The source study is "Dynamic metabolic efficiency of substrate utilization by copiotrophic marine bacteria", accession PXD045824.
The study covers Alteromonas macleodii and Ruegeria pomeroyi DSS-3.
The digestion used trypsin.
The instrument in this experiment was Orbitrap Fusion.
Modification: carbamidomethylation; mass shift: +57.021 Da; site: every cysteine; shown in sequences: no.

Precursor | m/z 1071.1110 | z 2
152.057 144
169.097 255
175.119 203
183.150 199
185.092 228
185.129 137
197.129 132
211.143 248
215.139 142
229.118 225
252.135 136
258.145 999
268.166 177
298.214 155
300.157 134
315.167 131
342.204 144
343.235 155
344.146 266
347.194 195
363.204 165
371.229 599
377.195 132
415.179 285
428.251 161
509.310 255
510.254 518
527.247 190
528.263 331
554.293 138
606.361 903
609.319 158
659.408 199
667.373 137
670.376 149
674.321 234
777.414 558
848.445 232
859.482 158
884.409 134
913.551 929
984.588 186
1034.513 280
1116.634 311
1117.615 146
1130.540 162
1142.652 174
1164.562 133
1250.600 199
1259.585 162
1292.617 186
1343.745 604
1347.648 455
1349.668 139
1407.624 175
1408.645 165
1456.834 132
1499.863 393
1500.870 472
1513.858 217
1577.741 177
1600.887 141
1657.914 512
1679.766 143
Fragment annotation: y6 = 659.408; y8 = 859.482; y11 = 1116.634; y14 = 1343.745; y15 = 1456.834; y16 = 1513.858; y17 = 1600.887; y18 = 1657.914; b3 = 258.145; b4 = 371.229; b8-H2O = 667.373; a4 = 343.235; int(IGSG) = 315.167
Interpretation: TGVLIGSGIGGLGSIAETANLIK
Posterior probability: 90%
Other candidates: none in contention
PTMs: none
Calculated mass: 2140.2103 Da
Error: -1.3 ppm
Cleavages seen: 10 of 22
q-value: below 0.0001
Protein: 3-oxoacyl-[acyl-carrier-protein] synthase 2 (fabF, Q5LR60)
Species: Ruegeria pomeroyi
Another precursor seems to contribute: ALIDDLPLFSAAPPLPPPAPK (2+), giving b2 = 185.129; b3 = 298.214; y5 = 509.310; b5 = 528.263; y6 = 606.361; y9 = 913.551; y10 = 984.588; y12 = 1142.652; y15 = 1499.863